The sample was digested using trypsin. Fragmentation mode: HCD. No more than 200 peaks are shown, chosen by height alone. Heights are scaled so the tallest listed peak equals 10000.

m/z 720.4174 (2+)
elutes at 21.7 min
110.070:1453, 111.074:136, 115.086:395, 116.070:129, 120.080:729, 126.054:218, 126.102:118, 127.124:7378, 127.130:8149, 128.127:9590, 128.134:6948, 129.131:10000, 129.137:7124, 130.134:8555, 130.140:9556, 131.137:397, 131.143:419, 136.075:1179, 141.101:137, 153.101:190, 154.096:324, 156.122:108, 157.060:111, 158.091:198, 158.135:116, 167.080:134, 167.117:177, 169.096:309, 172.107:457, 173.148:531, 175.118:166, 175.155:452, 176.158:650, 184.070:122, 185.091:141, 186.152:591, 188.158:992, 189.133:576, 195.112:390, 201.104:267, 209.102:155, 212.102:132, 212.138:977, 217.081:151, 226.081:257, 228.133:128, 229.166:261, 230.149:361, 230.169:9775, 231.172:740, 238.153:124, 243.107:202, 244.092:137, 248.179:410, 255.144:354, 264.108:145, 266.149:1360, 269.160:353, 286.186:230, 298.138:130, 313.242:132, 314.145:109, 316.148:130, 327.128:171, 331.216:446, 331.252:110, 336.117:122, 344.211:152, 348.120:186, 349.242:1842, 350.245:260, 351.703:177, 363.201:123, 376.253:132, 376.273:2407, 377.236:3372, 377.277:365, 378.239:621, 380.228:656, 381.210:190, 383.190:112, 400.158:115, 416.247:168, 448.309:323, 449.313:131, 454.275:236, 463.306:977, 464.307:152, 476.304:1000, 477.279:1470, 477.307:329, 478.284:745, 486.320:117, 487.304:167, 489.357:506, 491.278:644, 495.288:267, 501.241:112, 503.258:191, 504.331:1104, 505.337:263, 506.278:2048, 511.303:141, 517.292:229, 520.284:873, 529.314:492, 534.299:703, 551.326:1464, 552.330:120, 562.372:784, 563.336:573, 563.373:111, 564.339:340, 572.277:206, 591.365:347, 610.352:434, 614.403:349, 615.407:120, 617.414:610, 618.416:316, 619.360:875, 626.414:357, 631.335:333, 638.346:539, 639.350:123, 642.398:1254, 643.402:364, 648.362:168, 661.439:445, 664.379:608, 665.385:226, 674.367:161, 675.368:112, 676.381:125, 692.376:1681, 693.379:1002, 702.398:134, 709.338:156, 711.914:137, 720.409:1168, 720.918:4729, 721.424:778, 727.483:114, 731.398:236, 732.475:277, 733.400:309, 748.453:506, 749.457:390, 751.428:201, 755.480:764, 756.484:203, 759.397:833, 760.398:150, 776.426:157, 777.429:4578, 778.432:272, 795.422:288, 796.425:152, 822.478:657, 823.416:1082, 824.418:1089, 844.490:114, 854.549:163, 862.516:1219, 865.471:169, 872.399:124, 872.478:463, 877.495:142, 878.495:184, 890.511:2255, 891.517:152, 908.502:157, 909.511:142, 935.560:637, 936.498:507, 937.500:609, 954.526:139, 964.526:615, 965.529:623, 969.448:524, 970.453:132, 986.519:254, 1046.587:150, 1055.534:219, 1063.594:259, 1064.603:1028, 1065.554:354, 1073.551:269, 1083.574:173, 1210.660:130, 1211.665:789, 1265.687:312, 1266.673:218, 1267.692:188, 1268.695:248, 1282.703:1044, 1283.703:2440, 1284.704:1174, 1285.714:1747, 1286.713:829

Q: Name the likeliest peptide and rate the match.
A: (+229.16)-FVSEMLQK(+229.16)
Probability: 99%
Other candidates: n/a

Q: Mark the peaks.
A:
120.080: imm(F)
127.124: reporter ion
127.130: reporter ion
128.127: reporter ion
128.134: reporter ion
129.131: reporter ion
129.137: reporter ion
130.134: reporter ion
130.140: reporter ion
131.137: reporter ion
131.143: reporter ion
230.169: intact tag
231.172: intact tag M+1
298.138: VSE-H2O internal
316.148: VSE internal
348.120: SEM internal
349.242: a1
350.245: a1 M+1
376.273: y1
377.236: b1
377.277: y1 M+1
378.239: b1 M+1
448.309: a2
449.313: a2 M+1
476.304: b2
477.307: b2 M+1
486.320: y2-H2O
487.304: y2-NH3
504.331: y2
505.337: y2 M+1
563.336: b3
564.339: b3 M+1
617.414: y3
618.416: y3 M+1
664.379: a4
665.385: a4 M+1
674.367: b4-H2O
675.368: b4-H2O M+1
692.376: b4
693.379: b4 M+1
748.453: y4
749.457: y4 M+1
795.422: a5
796.425: a5 M+1
823.416: b5
824.418: b5 M+1
877.495: y5
908.502: a6
909.511: a6 M+1
936.498: b6
964.526: y6
965.529: y6 M+1
1063.594: y7

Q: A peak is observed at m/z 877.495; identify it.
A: The ion y5 accounts for m/z 877.495: the last 5 residues (EMLQK), charge 1+.

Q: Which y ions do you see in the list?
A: y1, y2, y3, y4, y5, y6 and y7.